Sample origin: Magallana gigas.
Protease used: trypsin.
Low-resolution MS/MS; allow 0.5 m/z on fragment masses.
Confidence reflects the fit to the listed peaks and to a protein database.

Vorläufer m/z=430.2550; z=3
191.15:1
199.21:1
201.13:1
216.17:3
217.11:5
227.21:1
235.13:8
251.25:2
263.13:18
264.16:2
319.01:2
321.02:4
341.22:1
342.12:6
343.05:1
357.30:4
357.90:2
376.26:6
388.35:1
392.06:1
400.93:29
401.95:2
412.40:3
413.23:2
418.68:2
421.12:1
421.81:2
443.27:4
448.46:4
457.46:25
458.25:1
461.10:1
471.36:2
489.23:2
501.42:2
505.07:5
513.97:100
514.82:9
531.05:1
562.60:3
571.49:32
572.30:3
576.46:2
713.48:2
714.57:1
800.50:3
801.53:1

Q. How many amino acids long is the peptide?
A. Number of residues: 11.

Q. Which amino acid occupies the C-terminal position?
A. K (lysine).

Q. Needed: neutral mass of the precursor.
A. 1287.743 Da, i.e. (m/z − 1.00728) × 3.

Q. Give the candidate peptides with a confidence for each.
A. FDLLSPDILKK, firm

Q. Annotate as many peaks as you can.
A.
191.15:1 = ?
199.21:1 = ?
201.13:1 = ?
216.17:3 = ?
217.11:5 = ?
227.21:1 = ?
235.13:8 = a2
251.25:2 = ?
263.13:18 = b2
264.16:2 = ?
319.01:2 = ?
321.02:4 = ?
341.22:1 = ?
342.12:6 = ?
343.05:1 = ?
357.30:4 = y6 2+
357.90:2 = ?
376.26:6 = b3
388.35:1 = ?
392.06:1 = ?
400.93:29 = y7 2+
401.95:2 = ?
412.40:3 = ?
413.23:2 = ?
418.68:2 = ?
421.12:1 = ?
421.81:2 = ?
443.27:4 = ?
448.46:4 = y8-H2O 2+
457.46:25 = y8 2+
458.25:1 = ?
461.10:1 = ?
471.36:2 = b4-H2O
489.23:2 = ?
501.42:2 = ?
505.07:5 = ?
513.97:100 = y9 2+
514.82:9 = ?
531.05:1 = ?
562.60:3 = ?
571.49:32 = y10 2+
572.30:3 = ?
576.46:2 = ?
713.48:2 = y6
714.57:1 = y6 iso1
800.50:3 = y7
801.53:1 = y7 iso1

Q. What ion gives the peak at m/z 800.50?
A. For m/z 800.50, the assignment is y7: the last 7 residues (SPDILKK), charge 1+.